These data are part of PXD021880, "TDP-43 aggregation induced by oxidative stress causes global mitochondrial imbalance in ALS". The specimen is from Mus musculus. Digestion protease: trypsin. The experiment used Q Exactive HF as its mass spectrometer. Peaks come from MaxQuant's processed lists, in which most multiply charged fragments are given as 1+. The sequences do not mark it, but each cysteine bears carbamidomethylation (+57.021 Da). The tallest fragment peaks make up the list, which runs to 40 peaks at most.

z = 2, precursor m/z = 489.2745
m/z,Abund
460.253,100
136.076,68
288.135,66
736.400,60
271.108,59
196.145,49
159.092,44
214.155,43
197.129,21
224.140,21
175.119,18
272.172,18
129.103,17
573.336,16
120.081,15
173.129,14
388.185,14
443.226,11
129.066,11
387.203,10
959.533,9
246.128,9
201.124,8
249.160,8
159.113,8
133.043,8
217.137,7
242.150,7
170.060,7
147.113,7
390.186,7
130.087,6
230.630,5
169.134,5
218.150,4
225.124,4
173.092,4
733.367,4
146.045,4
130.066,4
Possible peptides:
#1 QIYLPSTR (firm, 99%)
Chemical formula: C44H72N12O13
Monoisotopic mass: 976.5342 Da
Share of listed intensity explained: 47%
Cleavages seen: 4 of 7
From protein: Zinc finger BED domain-containing protein 6 (Zbed6, D2EAC2)
Fragment matches: immonium Y 136.076, y1+ 175.119, a2+ 214.155, b2-H2O+ 224.140, b2-NH3+ 225.124, y4++ 230.630, b2+ 242.150, b3-H2O+ 387.203, b3-NH3+ 388.185, y4-NH3+ 443.226, y4+ 460.253, y5+ 573.336, y6+ 736.400